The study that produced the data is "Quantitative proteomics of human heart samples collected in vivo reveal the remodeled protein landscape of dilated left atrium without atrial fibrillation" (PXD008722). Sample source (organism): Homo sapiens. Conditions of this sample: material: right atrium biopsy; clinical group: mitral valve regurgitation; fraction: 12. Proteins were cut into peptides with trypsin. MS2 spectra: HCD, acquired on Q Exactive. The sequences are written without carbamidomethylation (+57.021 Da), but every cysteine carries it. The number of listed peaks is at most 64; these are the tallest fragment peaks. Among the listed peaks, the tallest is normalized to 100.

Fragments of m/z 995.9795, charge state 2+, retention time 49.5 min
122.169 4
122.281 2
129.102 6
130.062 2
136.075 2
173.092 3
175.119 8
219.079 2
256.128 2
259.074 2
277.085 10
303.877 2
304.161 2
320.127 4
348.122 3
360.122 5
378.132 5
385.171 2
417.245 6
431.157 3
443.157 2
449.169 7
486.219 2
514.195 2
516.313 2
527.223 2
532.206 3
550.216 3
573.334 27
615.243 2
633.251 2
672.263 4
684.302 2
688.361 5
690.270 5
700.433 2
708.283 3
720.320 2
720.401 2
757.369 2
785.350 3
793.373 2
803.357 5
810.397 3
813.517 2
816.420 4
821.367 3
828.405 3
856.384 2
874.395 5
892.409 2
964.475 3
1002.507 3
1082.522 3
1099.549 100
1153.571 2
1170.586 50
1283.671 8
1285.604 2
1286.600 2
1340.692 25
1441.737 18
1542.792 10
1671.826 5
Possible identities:
1. TAM(ox)ETTGLAPWQDGVLER (firm)
Mods: oxidation on M3 | Molecular formula: C85H135N23O30S | Theoretical neutral mass: 1989.9466 Da | Precursor error: -1.1 ppm | Share of listed intensity explained: 86% | Protein: F-box only protein 40 (FBXO40, Q9UH90) | Location: 280-297 | Precursor neutral mass: 1989.944 Da | Order not fixed by the main ion series: T1-A2, P10-W11
Assigned peaks:
y(1) 175.119
y(2) 304.161
y(3) 417.245
y(4) 516.313
y(5) 573.334
y(6) 688.361
y(7) 816.420
y(9) 1099.549
y(10) 1170.586
y(11) 1283.671
y(12) 1340.692
y(13) 1441.737
y(14) 1542.792
y(15) 1671.826
b(2) 173.092
b(3) 320.127
b(4) 449.169
b(5) 550.216
b(7) 708.283
b(8) 821.367
b(9) 892.409
y(9)-NH3 1082.522
b(3)-CH4SO 256.128
b(4)-CH4SO 385.171
b(4)-H2O 431.157
b(5)-CH4SO 486.219
b(5)-H2O 532.206
b(6)-H2O 633.251
b(7)-H2O 690.270
b(8)-CH4SO 757.369
b(8)-H2O 803.357
b(9)-CH4SO 828.405
b(9)-H2O 874.395
a(8) 793.373
internal-AM(ox) 219.079
internal-M(ox)E-H2O 259.074
internal-M(ox)E 277.085
internal-AM(ox)E 348.122
internal-M(ox)ET-H2O 360.122
internal-M(ox)ET 378.132
internal-PWQD 527.223